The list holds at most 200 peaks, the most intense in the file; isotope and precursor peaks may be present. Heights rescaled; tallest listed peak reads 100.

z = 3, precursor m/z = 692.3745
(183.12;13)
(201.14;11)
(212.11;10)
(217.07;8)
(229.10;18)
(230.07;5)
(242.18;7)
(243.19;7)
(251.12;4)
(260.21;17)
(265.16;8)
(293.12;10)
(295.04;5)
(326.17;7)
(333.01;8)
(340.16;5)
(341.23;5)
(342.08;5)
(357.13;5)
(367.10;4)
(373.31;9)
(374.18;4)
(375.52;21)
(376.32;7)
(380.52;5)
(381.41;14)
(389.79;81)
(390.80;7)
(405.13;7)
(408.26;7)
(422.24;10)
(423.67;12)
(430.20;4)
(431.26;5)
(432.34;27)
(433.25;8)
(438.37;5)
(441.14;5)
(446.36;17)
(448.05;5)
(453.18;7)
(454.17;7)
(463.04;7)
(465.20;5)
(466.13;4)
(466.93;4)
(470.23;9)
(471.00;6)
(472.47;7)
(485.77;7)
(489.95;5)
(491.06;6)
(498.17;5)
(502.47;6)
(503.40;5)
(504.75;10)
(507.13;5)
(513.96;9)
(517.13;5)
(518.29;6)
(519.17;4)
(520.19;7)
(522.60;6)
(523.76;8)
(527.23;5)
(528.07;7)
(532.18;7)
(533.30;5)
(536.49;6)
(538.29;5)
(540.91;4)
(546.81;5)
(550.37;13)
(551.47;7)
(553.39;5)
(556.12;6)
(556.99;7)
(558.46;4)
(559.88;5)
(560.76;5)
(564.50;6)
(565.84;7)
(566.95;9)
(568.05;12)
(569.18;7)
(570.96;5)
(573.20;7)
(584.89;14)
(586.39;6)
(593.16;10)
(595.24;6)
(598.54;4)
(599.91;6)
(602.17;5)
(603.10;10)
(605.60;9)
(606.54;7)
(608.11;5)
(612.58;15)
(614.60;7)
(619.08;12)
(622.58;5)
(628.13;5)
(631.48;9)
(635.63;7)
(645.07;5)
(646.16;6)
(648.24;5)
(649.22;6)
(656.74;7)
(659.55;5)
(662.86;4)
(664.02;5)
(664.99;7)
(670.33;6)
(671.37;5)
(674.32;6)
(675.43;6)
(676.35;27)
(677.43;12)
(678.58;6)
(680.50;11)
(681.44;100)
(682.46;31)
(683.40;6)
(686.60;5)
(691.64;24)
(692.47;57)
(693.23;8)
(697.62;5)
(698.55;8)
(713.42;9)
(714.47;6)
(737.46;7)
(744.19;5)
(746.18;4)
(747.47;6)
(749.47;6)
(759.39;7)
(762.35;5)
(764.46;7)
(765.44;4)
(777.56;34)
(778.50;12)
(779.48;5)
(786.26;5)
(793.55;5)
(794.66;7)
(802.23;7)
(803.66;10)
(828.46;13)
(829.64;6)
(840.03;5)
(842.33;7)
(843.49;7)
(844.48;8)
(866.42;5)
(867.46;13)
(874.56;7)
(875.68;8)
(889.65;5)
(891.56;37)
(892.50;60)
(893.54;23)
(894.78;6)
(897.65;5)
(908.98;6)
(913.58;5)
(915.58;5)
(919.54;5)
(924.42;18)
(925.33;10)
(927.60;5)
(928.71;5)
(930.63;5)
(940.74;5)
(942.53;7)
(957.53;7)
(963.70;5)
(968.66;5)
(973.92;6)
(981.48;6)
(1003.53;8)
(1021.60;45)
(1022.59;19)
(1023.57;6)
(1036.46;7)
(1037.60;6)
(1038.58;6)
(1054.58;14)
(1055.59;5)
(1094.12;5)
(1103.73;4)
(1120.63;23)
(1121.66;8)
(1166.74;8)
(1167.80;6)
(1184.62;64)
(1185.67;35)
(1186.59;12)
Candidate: LDLKPNPLYEDTGM(+15.99)VLLK 99%
Mods: oxidation on M14 | Formula: C94H155N21O29S | Backbone bonds with an ion: 13 of 17 | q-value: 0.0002 | Source protein: M18 family aminopeptidase (Ccel_1926, B8I3D1) | Taxon: Ruminiclostridium cellulolyticum | Residues the ladder does not order: L1-D2, P5-N6, G13-M14, L17-K18
Explained peaks:
a2 201.14
b2 229.10
y2 260.21
y3 373.31
b7^2 389.79
b8^2 446.36
b4 470.23
y4 472.47
b5-17 550.37
y10^2 593.16
y6 676.35
y6+i 677.43
b6 681.44
b6+i 682.46
y7 777.56
y14^2 803.66
y15^2 867.46
b8 891.56
y8 892.50
y8+i 893.54
y9-18 1003.53
y9 1021.60
y9+i 1022.59
b9 1054.58
b9+i 1055.59
y10 1184.62
y10+i 1185.67

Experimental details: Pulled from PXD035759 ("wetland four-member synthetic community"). Conditions of this sample: organism: Ruminiclostridium cellulolyticum + Desulfovibrio vulgaris + Methanospirillum hungatei + Methanosaeta concilii; strain: H10 + Hildenborough + JF-1 + GP6; material: cells (quad-culture cell pellet); medium: modified VM medium with 10 g/L cellulose. Enzymatic digestion was performed using trypsin. The spectra come from LTQ Orbitrap Elite, and fragmentation was by HCD. Fragment tolerance: 0.5 m/z.